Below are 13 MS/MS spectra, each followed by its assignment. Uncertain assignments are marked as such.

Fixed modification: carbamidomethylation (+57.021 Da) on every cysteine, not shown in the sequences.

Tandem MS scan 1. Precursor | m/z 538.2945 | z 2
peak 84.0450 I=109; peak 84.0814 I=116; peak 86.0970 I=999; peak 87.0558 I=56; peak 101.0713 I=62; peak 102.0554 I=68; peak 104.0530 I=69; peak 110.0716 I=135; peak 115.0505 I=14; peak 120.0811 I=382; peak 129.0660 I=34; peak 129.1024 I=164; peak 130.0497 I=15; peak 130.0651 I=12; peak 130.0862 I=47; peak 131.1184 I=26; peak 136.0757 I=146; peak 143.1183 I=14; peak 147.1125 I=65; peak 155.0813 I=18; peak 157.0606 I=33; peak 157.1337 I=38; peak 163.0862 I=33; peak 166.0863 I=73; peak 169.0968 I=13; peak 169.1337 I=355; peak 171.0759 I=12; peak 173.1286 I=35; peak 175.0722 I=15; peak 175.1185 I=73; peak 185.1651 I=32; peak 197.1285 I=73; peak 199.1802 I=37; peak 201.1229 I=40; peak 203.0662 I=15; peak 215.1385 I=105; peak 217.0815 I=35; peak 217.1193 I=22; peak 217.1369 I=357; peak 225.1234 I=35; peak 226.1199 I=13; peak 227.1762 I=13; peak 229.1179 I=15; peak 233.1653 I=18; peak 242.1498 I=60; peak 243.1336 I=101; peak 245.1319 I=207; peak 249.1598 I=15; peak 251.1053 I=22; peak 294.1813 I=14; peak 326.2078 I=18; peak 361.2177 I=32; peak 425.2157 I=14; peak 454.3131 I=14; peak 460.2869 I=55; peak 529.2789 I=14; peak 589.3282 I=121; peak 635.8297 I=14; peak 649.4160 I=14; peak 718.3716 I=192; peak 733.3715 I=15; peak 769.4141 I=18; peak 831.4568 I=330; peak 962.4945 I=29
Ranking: {"LMLEEVVSR": "99%"}
Matched peaks:
ion	m/z
y1 +R	175.1185
y3 +VS	361.2177
y4 +V	460.2869
y5 +E	589.3282
y6 +E	718.3716
y7 +L	831.4568
y8 +M	962.4945
b2 +LM	245.1319
a2	217.1369
internal-EV-CO	201.1229
internal-LE-CO	215.1385
internal-LE-H2O	225.1234
internal-EV	229.1179
internal-LE	243.1336
E-H2O immonium	84.0450
L/I immonium	86.0970
E immonium	102.0554
M immonium	104.0530

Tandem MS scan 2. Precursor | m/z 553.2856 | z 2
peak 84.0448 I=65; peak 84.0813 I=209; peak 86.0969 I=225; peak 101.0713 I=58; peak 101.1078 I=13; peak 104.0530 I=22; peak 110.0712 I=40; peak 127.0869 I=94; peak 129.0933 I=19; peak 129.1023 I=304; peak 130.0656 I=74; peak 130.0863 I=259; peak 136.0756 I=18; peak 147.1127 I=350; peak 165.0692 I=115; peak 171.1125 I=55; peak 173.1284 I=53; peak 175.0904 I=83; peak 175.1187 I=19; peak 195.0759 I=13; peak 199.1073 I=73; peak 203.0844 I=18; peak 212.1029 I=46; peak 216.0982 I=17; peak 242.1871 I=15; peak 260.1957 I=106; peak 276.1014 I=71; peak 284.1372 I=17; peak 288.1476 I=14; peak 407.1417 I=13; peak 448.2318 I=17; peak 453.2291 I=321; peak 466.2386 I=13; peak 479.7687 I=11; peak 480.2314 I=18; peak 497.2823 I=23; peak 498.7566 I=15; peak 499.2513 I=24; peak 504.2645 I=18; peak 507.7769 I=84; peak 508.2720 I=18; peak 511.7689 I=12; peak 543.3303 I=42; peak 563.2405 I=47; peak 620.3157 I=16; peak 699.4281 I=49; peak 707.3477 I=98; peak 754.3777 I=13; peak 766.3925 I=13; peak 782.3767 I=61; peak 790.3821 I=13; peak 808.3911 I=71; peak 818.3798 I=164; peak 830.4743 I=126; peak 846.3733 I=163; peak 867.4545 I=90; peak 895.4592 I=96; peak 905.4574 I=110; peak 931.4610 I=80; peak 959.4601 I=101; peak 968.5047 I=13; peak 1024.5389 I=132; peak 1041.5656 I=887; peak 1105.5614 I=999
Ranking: {"M(ox)QMRPWLK": "99%"}
Matched peaks:
ion	m/z
y1 +K	147.1127
y2 +L	260.1957
y4 +PW	543.3303
y5 +R	699.4281
y6 +M	830.4743
y7²⁺ +Q	479.7687
b2 +M(ox)Q	276.1014
b3 +M	407.1417
b4 +R	563.2405
b6 +PW	846.3733
b7 +L	959.4601
b7²⁺	480.2314
y1-H2O	129.1023
y1-NH3	130.0863
y2-H2O	242.1871
b2-CH4SO	212.1029
b6-CH4SO	782.3767
b7-CH4SO	895.4592
a6	818.3798
a7	931.4610
precursor	1105.5614
Q-NH3 immonium	84.0448
K-NH3 immonium	84.0813
L/I immonium	86.0969
Q immonium	101.0713
K immonium	101.1078
M immonium	104.0530

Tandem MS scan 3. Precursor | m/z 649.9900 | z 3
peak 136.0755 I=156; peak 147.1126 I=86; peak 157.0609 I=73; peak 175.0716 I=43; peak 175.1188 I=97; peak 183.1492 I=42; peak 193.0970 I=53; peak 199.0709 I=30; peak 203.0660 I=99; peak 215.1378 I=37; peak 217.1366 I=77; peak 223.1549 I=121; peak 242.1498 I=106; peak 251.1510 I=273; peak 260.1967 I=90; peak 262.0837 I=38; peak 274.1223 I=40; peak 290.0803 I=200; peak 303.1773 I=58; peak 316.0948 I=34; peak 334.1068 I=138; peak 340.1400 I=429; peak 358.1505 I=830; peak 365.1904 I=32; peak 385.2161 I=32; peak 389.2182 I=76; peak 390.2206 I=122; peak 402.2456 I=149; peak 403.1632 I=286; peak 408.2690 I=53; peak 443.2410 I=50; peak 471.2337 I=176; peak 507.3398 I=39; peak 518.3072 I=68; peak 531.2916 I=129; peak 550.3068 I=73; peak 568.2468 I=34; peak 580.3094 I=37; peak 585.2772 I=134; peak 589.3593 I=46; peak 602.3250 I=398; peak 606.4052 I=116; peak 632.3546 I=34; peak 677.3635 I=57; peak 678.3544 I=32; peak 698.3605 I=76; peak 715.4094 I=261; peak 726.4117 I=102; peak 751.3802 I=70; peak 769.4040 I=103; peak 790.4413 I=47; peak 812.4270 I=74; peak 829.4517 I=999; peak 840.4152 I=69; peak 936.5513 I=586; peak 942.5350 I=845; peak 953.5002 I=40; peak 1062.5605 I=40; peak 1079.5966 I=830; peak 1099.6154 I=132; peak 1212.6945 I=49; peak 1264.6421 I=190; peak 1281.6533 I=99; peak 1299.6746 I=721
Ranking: {"SDMLCELYPIHSEILK": "99%"}
Matched peaks:
ion	m/z
y1 +K	147.1126
y2 +L	260.1967
y5 +SEI	589.3593
y6 +H	726.4117
y8 +PI	936.5513
y9 +Y	1099.6154
y9²⁺	550.3068
y10 +L	1212.6945
y12²⁺ +CE	751.3802
b2 +SD	203.0660
b3 +M	334.1068
b3-H2O	316.0948
a2	175.0716
Y immonium	136.0755

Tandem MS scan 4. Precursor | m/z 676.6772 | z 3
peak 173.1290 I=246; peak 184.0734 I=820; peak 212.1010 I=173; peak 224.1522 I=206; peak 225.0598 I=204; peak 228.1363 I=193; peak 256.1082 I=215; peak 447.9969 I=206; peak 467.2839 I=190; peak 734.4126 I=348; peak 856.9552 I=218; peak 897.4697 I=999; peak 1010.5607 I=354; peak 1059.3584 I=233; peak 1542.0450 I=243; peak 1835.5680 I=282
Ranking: {"SDIWSLGCVLYEMLTLK": "90%"}
Matched peaks:
ion	m/z
y6	734.4126
y7 +Y	897.4697
y8 +L	1010.5607
y14²⁺	856.9552

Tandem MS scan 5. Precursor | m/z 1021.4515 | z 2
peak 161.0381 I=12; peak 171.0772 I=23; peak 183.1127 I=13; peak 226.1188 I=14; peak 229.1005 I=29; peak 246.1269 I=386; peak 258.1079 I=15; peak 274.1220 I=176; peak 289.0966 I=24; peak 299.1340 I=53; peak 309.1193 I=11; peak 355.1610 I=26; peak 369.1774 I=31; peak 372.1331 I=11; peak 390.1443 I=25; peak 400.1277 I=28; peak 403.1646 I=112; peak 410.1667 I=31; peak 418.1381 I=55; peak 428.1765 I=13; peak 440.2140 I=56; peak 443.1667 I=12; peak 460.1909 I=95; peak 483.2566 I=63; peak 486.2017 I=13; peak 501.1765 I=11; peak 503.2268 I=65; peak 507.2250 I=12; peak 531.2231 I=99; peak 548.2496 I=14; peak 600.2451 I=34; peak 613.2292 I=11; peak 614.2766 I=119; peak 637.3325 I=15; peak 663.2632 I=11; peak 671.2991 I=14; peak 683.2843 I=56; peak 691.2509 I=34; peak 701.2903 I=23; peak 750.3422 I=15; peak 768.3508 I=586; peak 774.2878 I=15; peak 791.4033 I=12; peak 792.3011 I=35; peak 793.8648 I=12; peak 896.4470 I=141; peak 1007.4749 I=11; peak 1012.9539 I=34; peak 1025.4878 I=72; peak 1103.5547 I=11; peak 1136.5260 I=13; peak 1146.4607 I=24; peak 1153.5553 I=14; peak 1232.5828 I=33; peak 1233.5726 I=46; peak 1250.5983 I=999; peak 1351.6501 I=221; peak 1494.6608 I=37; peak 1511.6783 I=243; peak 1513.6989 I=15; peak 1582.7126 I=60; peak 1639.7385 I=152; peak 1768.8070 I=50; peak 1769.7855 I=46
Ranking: {"CLEGWEIYQANHSCFK": "60%"}
Matched peaks:
ion	m/z
y12	1582.7126
y13 +G	1639.7385
y14 +E	1768.8070
b2 +CL	274.1220
b3 +E	403.1646
b4 +G	460.1909
a2	246.1269
precursor-NH3²⁺	1012.9539

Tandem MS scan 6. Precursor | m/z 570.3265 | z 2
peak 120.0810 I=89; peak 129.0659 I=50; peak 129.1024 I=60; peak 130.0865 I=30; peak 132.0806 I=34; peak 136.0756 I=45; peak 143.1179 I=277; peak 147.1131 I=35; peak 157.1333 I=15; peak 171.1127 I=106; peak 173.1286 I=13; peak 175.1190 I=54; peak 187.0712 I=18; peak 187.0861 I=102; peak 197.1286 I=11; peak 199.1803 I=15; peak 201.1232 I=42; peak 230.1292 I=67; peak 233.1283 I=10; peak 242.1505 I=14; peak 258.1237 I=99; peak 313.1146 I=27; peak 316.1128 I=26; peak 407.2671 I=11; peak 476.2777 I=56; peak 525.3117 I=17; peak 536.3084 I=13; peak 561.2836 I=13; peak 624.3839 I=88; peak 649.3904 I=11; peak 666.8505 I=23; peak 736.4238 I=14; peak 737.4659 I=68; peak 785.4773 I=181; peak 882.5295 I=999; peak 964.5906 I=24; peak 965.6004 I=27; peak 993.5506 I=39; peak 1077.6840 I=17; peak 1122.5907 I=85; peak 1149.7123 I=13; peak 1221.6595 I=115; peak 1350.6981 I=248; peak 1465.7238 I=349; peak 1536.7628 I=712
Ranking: {"AWPPLVELSK": "90%"}
Matched peaks:
ion	m/z
y1 +K	147.1131
y7	785.4773
y8 +P	882.5295
b2 +AW	258.1237
b9	993.5506
y1-H2O	129.1024
y1-NH3	130.0865
a2	230.1292
internal-PPLV	407.2671
internal-PPLVE	536.3084
internal-PPLVEL	649.3904

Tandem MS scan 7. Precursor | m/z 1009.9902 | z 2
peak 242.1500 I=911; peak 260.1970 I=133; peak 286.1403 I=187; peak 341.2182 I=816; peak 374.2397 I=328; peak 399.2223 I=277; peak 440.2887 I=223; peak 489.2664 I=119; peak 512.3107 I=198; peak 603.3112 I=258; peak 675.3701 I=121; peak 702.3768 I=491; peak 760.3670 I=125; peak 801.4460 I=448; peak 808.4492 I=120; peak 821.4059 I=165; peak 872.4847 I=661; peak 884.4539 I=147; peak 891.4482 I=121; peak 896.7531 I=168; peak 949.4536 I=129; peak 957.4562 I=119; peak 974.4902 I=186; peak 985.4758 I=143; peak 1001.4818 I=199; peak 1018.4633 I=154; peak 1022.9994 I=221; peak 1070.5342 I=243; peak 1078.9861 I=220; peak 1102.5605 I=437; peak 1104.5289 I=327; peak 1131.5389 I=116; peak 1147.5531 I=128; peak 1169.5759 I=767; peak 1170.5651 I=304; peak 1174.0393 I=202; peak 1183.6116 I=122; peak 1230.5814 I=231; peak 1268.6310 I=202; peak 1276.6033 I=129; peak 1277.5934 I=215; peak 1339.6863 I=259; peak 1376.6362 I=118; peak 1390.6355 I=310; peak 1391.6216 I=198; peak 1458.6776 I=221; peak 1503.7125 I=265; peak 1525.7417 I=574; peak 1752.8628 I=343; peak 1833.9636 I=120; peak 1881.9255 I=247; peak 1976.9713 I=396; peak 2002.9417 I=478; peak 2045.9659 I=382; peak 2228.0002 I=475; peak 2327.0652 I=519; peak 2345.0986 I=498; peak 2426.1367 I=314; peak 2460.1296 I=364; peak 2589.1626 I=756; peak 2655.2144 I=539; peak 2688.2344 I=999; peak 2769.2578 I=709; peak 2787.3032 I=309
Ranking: {"KGDFICDLWGNVNPIDR": "90%"}
Matched peaks:
ion	m/z
y8	884.4539
y9 +W	1070.5342
y10 +L	1183.6116
y12 +CD	1458.6776
b8	949.4536
b13²⁺	760.3670
precursor-NH3²⁺	1001.4818

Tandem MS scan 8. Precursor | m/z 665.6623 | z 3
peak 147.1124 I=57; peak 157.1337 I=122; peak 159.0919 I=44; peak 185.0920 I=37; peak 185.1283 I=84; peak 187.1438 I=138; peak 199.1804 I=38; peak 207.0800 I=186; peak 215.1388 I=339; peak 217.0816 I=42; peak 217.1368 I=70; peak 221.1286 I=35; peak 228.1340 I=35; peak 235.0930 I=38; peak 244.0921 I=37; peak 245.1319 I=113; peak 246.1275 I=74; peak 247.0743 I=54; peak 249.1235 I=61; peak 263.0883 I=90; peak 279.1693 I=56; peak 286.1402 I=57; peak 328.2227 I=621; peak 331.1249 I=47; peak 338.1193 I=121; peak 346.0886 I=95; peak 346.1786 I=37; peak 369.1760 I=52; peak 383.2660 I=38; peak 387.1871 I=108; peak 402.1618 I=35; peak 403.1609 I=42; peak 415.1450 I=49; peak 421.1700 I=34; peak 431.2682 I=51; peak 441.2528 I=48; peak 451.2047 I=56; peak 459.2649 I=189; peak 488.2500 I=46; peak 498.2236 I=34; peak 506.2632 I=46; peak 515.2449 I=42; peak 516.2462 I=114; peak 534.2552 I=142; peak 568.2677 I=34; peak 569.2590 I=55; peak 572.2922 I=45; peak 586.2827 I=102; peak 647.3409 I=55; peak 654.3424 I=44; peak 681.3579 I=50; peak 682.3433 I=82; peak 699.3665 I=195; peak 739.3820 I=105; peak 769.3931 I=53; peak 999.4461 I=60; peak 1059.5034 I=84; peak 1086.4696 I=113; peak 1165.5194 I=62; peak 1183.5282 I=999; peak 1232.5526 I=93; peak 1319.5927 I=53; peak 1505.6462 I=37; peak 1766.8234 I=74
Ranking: {"ALASENIIPSDDQMYTVK": "90%"}
Matched peaks:
ion	m/z
y1 +K	147.1124
y6	769.3931
y8 +DD	999.4461
y9 +S	1086.4696
y10 +P	1183.5282
b2 +AL	185.1283
b6	586.2827
b7 +I	699.3665
y10-H2O	1165.5194
b6-H2O	568.2677
b6-NH3	569.2590
b7-H2O	681.3579
b7-NH3	682.3433
a2	157.1337
internal-SEN	331.1249
internal-ASEN	402.1618
internal-PSDD	415.1450

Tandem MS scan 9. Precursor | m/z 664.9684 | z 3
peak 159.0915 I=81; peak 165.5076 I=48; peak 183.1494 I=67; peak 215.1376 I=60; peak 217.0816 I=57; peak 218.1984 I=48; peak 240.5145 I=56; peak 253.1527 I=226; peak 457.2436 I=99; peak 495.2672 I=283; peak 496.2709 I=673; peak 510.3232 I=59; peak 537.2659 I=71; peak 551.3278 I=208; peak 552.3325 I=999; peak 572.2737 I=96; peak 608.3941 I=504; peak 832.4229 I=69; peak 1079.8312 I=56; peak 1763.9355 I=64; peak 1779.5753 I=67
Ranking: {"ENGEEMTLQEFIDYFK": "60%"}
Matched peaks:
ion	m/z
y3 +YFK	457.2436
y4 +D	572.2737
y6 +FI	832.4229

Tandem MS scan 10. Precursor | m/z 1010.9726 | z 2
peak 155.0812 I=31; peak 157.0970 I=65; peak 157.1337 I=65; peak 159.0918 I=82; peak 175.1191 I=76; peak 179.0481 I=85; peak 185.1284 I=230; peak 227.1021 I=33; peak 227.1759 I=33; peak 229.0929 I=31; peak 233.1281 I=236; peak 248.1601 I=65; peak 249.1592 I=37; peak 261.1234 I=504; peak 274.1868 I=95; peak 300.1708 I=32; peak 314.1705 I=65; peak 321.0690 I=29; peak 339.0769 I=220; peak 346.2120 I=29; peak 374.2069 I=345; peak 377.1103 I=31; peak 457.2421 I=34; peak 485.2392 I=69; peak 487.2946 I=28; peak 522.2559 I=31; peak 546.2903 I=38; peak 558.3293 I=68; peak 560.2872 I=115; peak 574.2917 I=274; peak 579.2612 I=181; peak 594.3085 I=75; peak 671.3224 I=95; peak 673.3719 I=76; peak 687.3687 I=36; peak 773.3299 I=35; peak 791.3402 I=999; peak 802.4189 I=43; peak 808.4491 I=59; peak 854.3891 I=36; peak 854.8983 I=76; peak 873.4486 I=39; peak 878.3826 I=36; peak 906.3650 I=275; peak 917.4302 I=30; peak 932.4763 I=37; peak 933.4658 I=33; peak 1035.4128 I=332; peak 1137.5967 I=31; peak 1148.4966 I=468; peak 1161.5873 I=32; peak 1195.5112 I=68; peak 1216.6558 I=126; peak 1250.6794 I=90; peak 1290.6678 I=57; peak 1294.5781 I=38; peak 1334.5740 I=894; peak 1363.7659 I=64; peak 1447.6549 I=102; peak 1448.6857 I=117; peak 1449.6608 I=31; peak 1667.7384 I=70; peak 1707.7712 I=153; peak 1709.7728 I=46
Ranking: {"IAEPYIWLEDPDSDETK": "99%"}
Matched peaks:
ion	m/z
y2 +TK	248.1601
y5 +SDE	579.2612
y7 +PD	791.3402
y8 +D	906.3650
y9 +E	1035.4128
y10 +L	1148.4966
y11 +W	1334.5740
y12 +I	1447.6549
y14 +PY	1707.7712
y14²⁺	854.3891
b2 +IA	185.1284
b3 +E	314.1705
b5 +PY	574.2917
b6 +I	687.3687
b7 +W	873.4486
y7-H2O	773.3299
a2	157.1337
a5	546.2903
internal-EP	227.1021
internal-PY-CO	233.1281
internal-PY	261.1234
internal-IW	300.1708
internal-PYI	374.2069
internal-PYIW	560.2872
internal-PYIWL	673.3719
W immonium	159.0918

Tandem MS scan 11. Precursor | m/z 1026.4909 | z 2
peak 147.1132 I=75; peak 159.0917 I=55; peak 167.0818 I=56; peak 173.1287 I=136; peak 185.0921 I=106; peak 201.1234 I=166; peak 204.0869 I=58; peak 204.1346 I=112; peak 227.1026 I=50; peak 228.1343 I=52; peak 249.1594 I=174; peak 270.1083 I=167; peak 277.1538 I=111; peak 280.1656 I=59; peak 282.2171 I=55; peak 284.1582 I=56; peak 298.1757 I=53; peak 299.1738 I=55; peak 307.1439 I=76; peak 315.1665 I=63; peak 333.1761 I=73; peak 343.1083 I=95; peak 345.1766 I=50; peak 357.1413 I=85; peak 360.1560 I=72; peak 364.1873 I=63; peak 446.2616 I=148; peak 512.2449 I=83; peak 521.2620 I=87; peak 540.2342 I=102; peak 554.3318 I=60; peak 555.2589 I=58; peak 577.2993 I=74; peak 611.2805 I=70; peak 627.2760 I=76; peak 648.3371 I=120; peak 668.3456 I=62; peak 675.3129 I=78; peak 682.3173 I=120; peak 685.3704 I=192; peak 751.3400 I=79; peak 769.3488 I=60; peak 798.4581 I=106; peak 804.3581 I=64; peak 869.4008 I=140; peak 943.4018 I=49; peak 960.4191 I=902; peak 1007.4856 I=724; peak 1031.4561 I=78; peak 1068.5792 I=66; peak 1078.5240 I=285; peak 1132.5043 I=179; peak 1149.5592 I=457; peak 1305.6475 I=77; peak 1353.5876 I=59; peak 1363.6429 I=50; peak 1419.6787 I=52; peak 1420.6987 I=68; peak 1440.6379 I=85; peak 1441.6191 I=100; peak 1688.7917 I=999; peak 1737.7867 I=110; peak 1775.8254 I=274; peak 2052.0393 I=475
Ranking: {"YISPGDGGGVAAPFDAMLEGK": "99%"}
Matched peaks:
ion	m/z
y1 +K	147.1132
y2 +G	204.1346
y3 +E	333.1761
y4 +L	446.2616
y5 +M	577.2993
y6 +A	648.3371
y9 +PFD	1007.4856
y10 +A	1078.5240
y11 +A	1149.5592
y13 +GV	1305.6475
y15 +GG	1419.6787
y18 +PGD	1688.7917
y19 +S	1775.8254
b2 +YI	277.1538
b3 +S	364.1873
b9	804.3581
y3-H2O	315.1665
a2	249.1594
internal-SP-H2O	167.0818
internal-IS-CO	173.1287
internal-SP	185.0921
internal-IS	201.1234
internal-GVA	228.1343
internal-PGD	270.1083
internal-ISP-H2O	280.1656
internal-ISP	298.1757
internal-GVAA	299.1738
internal-SPGD	357.1413
internal-PFD	360.1560
internal-PFDAML	675.3129

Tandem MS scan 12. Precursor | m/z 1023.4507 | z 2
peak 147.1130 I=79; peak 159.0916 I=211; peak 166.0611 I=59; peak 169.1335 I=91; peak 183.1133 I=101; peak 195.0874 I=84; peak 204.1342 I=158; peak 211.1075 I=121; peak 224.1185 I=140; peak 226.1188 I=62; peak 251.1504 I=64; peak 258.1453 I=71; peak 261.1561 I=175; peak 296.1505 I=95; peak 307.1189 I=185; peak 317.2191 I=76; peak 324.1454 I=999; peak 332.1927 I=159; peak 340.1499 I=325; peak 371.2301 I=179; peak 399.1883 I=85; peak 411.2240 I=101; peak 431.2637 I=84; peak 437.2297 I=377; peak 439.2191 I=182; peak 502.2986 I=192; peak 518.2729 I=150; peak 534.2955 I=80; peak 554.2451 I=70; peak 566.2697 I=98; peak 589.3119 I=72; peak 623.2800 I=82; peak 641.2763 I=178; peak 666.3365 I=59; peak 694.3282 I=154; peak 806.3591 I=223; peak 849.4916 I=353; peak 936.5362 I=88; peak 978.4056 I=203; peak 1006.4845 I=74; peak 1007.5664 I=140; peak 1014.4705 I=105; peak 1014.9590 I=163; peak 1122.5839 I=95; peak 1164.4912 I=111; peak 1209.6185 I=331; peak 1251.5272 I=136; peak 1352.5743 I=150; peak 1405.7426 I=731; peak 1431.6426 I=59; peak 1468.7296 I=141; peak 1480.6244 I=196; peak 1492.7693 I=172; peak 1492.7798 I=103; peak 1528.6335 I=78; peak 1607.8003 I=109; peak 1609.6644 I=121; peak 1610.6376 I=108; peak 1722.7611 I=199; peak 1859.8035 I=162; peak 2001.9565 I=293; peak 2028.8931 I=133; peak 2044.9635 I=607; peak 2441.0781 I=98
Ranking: {"WHLEGATSWGDGCAWANK": "99%"}
Matched peaks:
ion	m/z
y1 +K	147.1130
y2 +N	261.1561
y3 +A	332.1927
y4 +W	518.2729
y5 +A	589.3119
y7 +GC	806.3591
y9 +GD	978.4056
y10 +W	1164.4912
y11 +S	1251.5272
y12 +T	1352.5743
y14 +GA	1480.6244
y15 +E	1609.6644
y16 +L	1722.7611
y17 +H	1859.8035
b2 +WH	324.1454
b3 +L	437.2297
b4 +E	566.2697
b6 +GA	694.3282
b14	1528.6335
b10-H2O²⁺	554.2451
a2	296.1505
a6	666.3365
W immonium	159.0916

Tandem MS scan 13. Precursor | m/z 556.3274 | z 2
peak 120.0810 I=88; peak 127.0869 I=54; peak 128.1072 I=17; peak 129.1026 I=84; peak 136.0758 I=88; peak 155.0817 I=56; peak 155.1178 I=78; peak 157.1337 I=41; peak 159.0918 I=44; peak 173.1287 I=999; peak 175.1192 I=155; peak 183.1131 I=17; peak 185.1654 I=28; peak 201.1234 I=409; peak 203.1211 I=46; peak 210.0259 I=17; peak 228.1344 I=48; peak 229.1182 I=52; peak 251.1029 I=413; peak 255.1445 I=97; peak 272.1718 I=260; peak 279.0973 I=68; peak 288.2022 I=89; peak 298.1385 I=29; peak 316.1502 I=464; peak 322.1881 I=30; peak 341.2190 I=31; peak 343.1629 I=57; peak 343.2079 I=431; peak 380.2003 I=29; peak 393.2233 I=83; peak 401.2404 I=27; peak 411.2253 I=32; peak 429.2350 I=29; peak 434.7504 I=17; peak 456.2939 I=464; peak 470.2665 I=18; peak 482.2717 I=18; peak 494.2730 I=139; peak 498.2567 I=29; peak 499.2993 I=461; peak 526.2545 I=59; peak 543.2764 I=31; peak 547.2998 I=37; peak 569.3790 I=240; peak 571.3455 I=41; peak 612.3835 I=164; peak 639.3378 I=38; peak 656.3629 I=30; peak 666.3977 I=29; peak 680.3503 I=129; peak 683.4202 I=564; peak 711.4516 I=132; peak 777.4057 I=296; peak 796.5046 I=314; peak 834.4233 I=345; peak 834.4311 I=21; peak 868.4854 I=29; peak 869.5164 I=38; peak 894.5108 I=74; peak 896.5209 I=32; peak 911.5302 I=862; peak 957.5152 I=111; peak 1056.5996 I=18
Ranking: {"SLDLNLLAPR": "99%"}
Matched peaks:
ion	m/z
y1 +R	175.1192
y2 +P	272.1718
y3 +A	343.2079
y4 +L	456.2939
y5 +L	569.3790
y6 +N	683.4202
y7 +L	796.5046
y8 +D	911.5302
b2 +SL	201.1234
b3 +D	316.1502
b4 +L	429.2350
b5 +N	543.2764
b6 +L	656.3629
y2-NH3	255.1445
y6-NH3	666.3977
y8-NH3	894.5108
b2-H2O	183.1131
b3-H2O	298.1385
b4-H2O	411.2253
b5-NH3	526.2545
b6-NH3	639.3378
a2	173.1287
a4	401.2404
internal-LN	228.1344
internal-LD	229.1182
internal-LNL	341.2190
internal-DLN	343.1629

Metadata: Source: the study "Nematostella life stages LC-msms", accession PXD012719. Sample from Nematostella vectensis. The sample was digested using trypsin. Data acquired on Q Exactive. Fragment peaks have been charge-reduced to 1+ wherever their charge could be determined.